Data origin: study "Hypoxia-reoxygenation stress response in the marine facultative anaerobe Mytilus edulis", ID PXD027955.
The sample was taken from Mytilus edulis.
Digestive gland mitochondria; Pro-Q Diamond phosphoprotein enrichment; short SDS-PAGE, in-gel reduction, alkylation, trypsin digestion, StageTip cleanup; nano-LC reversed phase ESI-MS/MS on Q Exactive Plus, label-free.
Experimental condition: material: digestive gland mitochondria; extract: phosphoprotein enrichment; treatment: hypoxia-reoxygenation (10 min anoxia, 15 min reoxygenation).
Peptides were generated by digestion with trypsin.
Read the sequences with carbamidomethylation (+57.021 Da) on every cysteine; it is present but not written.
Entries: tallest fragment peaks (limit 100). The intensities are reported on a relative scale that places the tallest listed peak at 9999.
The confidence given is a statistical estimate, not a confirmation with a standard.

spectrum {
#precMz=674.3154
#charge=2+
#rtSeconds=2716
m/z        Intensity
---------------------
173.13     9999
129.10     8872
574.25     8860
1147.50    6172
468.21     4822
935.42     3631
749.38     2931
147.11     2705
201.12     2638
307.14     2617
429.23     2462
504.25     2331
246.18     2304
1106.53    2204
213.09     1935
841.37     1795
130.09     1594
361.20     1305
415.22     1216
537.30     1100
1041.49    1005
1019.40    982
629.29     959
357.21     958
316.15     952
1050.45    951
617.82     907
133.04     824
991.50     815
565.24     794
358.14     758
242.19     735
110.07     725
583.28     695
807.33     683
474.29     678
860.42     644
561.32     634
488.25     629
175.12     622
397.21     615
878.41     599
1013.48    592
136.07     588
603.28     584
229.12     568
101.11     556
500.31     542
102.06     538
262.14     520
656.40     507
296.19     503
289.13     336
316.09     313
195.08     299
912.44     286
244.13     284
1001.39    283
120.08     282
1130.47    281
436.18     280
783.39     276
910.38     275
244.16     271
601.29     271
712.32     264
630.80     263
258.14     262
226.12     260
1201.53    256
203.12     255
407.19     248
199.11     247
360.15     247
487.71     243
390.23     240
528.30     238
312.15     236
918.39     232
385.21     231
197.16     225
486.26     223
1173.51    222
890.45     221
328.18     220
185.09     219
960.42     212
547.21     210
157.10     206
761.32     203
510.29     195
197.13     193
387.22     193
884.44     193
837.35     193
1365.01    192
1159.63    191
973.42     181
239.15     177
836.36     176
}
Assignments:
m/z 147.11: y1
m/z 307.14: y2
m/z 436.18: y3
m/z 565.24: y4
m/z 836.36: y6
m/z 935.42: y7
m/z 468.21: y7++
m/z 1050.45: y8
m/z 1147.50: y9
m/z 574.25: y9++
m/z 630.80: y10++
m/z 201.12: b2
m/z 783.39: b7
m/z 912.44: b8
m/z 1041.49: b9
m/z 1201.53: b10
m/z 129.10: y1-H2O
m/z 130.09: y1-NH3
m/z 289.13: y2-H2O
m/z 547.21: y4-H2O
m/z 918.39: y7-NH3
m/z 1130.47: y9-NH3
m/z 173.13: a2
m/z 884.44: a8
m/z 1173.51: a10
m/z 185.09: internal PD-CO
m/z 213.09: internal PD
m/z 312.15: internal PDV
m/z 583.28: internal PDVRD
m/z 101.11: immonium K
m/z 102.06: immonium E
m/z 133.04: immonium C(cam)
Assignment: SLPDVRDEECK
Confidence: 99%
Alternative assignments: nothing close
Chemical formula: C54H90N16O22S; Theoretical neutral mass: 1346.6136 Da; Precursor mass error: +1.9 ppm; Share of listed intensity explained: 59%; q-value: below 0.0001; Taxon: Mytilus edulis